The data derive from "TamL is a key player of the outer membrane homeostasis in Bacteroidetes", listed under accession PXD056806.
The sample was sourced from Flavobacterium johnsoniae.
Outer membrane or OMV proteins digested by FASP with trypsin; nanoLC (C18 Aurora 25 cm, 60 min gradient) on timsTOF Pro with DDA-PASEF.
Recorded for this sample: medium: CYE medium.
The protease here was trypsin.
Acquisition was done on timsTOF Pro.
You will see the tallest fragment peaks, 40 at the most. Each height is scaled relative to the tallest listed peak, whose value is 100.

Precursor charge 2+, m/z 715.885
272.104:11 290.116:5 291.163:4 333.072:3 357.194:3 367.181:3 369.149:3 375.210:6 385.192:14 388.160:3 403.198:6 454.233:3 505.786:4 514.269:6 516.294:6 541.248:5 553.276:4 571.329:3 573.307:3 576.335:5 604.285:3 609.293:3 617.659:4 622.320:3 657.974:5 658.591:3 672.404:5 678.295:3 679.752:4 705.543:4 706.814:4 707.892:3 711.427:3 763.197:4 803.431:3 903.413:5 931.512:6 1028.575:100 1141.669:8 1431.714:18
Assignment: GMTIPGANISVVGSK (90%)
PTMs: none
Chemical formula: C61H107N17O20S
Monoisotopic mass: 1429.7599 Da
Explained intensity: 59%
Cleavages seen: 5 of 14
Marked peaks:
- 272.10: b3-H2O
- 290.12: b3
- 291.16: y3
- 385.19: b4-H2O
- 403.20: b4
- 505.79: y11-H2O^2+
- 571.33: y12^2+
- 576.34: y6
- 672.40: y7-NH3
- 931.51: y10
- 1028.58: y11
- 1141.67: y12